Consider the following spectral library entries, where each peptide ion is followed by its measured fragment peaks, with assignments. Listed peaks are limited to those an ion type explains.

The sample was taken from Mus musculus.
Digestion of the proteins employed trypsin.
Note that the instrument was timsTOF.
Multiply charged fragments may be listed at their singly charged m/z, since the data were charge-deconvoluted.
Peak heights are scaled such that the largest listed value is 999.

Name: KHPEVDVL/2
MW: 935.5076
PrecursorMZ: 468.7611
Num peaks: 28
70.066 148 immonium P
72.082 999 immonium V
84.045 71 immonium E-H2O
84.081 152 immonium K-NH3
86.097 968 immonium L/I
88.040 14 immonium D
102.055 61 immonium E
110.072 129 immonium H
132.102 555 y1
187.108 154 internal VD-CO
199.107 27 internal PE-CO
215.102 57 internal VD
227.103 118 internal PE
231.170 80 y2
248.151 20 b2-H2O
249.135 15 b2-NH3
266.161 207 b2
326.171 61 internal PEV
403.214 22 b7^2
441.198 269 internal PEVD
492.256 14 b4
540.266 71 internal PEVDV
591.323 18 b5
671.367 15 y6
706.351 483 b6
777.425 42 a7
787.406 19 b7-H2O
805.418 90 b7
Certainty: 0.95

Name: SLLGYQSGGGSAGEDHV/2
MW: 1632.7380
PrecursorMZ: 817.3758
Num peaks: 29
136.076 723 immonium Y
143.118 241 internal LG-CO
171.113 144 internal LG
173.129 761 a2
193.098 218 internal GY-CO
201.124 889 b2
216.098 113 internal QS
221.093 98 internal GY
255.145 324 y2
292.130 121 internal YQ
314.209 102 b3
334.178 81 internal LGY
353.220 73 b4-H2O
370.174 114 y3
371.229 116 b4
462.236 98 internal LGYQ
556.237 179 y5
627.277 156 y6
714.310 93 y7
771.338 131 y8
828.353 148 y9
885.371 549 y10
954.396 87 y11-H2O
972.403 999 y11
1082.449 221 y12-H2O
1083.435 366 y12-NH3
1100.472 123 y12
1263.529 95 y13
1320.549 553 y14
Certainty: 0.99